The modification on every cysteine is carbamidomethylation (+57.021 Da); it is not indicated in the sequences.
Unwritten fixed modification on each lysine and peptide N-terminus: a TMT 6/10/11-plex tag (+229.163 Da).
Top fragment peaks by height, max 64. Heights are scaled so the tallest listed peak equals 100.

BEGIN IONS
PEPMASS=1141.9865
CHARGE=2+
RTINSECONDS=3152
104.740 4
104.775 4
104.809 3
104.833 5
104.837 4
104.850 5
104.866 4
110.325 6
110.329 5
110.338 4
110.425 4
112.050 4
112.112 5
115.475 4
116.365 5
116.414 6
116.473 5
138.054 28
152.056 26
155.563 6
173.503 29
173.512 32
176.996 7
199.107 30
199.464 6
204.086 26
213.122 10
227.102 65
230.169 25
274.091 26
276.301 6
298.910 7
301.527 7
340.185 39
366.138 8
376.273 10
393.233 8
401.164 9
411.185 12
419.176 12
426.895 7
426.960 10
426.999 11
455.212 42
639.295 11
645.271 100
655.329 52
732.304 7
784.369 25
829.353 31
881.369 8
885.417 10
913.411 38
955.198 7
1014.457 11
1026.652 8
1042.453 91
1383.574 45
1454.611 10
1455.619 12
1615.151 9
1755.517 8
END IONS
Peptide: YFDEEEPEDAPSPELDGD
Probability correct: 99%
Modifications: only the fixed ones
Monoisotopic mass: 2281.9589 Da
Bonds covered: 10 of 17
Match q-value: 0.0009
Source protein: Coiled-coil domain-containing protein 97 (CCDC97, Q96F63)
Position in protein: 326-343
Taxon: Homo sapiens
Neutral mass: 2281.958 Da
Interpreted peaks:
- y6, 645.27
- b6, 1042.45
- internal-EP, 227.10
- b3, 655.33
- b9, 1383.57
- internal-PELD, 455.21
- internal-PEL, 340.19
- b5, 913.41
- y8, 829.35
- internal-EP-CO, 199.11
- whole tag, 230.17
- b4, 784.37
- y4, 419.18
- internal-PSPE, 411.19
- b10 M+1, 1455.62
- internal-PSPELD, 639.30
- a6, 1014.46
- a5, 885.42
- b10, 1454.61
- y4-H2O, 401.16
- b1, 393.23
- y7, 732.30

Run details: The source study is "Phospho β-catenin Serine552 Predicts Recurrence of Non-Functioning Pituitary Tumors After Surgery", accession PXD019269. Taxonomy: Homo sapiens. Sample details: material: pituitary tumour tissue; clinical group: non-functioning pituitary tumour; extract: TiO2 phosphopeptide enrichment; tmt channels: non-invasive/non-recurrent (126), invasive (127, 129), recurrent (130); fraction: bRPLC fraction 3. Cleavage enzyme: trypsin. MS/MS on LTQ Orbitrap, fragmentation by HCD.